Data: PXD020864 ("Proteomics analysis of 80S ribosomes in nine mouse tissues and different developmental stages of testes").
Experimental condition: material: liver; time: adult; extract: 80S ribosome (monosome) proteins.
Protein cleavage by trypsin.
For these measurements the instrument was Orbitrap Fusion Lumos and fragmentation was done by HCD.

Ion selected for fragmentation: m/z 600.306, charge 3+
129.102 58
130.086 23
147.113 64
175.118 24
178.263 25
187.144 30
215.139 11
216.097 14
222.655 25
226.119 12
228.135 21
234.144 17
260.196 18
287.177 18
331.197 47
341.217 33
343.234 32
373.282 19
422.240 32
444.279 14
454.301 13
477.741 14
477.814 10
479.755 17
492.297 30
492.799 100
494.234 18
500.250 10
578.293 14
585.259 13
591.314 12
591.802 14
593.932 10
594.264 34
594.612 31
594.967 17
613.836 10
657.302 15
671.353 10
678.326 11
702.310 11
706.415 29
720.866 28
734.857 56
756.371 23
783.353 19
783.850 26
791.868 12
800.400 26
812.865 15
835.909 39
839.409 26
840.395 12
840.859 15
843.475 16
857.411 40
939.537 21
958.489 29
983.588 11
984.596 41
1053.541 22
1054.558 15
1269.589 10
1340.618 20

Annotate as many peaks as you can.
mz,ion
147.113,y1
234.144,y2
331.197,y3
444.279,y4
939.537,y10
613.836,y12++
671.353,y13++
800.400,y15++
835.909,y16++
678.326,b13++
734.857,b14++
129.102,y1-H2O
130.086,y1-NH3
791.868,y15-NH3++

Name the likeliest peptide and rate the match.
KAEEDWTGAGRGPIPSK (99%)
Probable co-eluting peptide: GAIDHYVTPVK/2 at m/z 600.32, with y3 343.234, b5 494.234, b6 657.302, y6 706.415, b7 756.371, y7 843.475, b8 857.411, b10 1053.541